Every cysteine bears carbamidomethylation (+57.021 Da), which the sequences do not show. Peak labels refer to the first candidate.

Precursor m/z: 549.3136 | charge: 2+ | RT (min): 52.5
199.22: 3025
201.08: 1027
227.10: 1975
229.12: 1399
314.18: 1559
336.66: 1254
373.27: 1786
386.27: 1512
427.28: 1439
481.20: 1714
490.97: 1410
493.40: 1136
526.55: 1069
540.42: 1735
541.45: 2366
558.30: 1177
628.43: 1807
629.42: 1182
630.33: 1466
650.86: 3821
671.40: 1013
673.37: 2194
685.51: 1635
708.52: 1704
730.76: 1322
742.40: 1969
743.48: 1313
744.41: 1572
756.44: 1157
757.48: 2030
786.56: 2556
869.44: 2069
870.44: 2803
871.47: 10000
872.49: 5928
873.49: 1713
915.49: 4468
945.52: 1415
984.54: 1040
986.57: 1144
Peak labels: y3 +PEK at 373.27, y5 +AN at 558.30, y6 +L at 671.40, y7 +A at 742.40, y8 +E at 871.47, y9 +I at 984.54, b2 +II at 227.10, b4 +EA at 427.28, a2 at 199.22, y8 isotope at 872.49
Candidate sequences:
#1 IIEALANPEK - 99%
Theoretical neutral mass: 1096.6128 Da
Backbone bonds with an ion: 6 of 9
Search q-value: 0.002
From protein: THO complex subunit 2 (THOC2, Q8NI27)
Residues: 616-625
Protein's organism: Homo sapiens
Precursor neutral mass: 1096.613 Da
Peptide ends: one end was not made by the enzyme
Residues the ladder does not order: A6-N7, P8-K10

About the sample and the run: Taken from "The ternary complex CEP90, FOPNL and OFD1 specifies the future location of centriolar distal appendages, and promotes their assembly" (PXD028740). Derived from Homo sapiens. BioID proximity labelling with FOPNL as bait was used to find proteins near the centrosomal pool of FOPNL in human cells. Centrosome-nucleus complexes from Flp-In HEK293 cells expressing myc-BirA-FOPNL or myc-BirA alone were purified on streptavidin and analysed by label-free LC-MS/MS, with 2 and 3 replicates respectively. Conditions of this sample: strain: HEK293 Flp-In T-REx; material: centrosome-nucleus complexes; extract: streptavidin pull-down (BioID). The digest was prepared with trypsin. How were the spectra acquired? On Orbitrap Fusion, using CID. Fragment tolerance: 0.5 m/z.